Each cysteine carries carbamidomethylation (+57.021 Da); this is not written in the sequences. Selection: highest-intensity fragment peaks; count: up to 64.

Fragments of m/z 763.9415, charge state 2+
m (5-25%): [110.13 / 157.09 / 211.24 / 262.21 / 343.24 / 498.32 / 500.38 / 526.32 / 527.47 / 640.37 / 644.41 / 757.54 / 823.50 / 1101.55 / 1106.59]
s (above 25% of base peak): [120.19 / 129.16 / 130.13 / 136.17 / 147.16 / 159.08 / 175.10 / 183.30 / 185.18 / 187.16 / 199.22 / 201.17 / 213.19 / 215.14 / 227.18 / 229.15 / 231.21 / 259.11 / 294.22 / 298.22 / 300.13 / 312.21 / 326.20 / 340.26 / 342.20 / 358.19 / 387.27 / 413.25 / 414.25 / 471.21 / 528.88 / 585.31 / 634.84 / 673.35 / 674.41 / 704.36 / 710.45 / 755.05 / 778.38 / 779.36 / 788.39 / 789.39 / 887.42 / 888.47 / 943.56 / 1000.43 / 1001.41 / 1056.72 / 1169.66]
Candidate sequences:
- EEVLLGEIRDLLK (0.99)
PTMs: none; Molecular formula: C68H119N17O22; Error: -2.0 ppm; Share of listed intensity explained: 31%; Bond coverage: 7 of 12; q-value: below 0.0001; Order taken from the database: G6-E7, R9-L12
Matched peaks:
129.16	y_1-H2O
147.16	y_1
231.21	a_2
259.11	b_2
340.26	b_3-H2O
358.19	b_3
471.21	b_4
528.88	y_9++
585.31	y_10++
634.84	y_11++ or b_11++
644.41	y_5
755.05	parent-H2O++
757.54	y_6
943.56	y_8
1056.72	y_9
1169.66	y_10

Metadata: Taxonomy: Salmonella phage SPN3US. Conditions of this sample: material: cells; medium: M9CA medium with glucose. Digestion enzyme: trypsin. Measured on Orbitrap Fusion Lumos. MS2 resolution: low (0.5 m/z tolerance).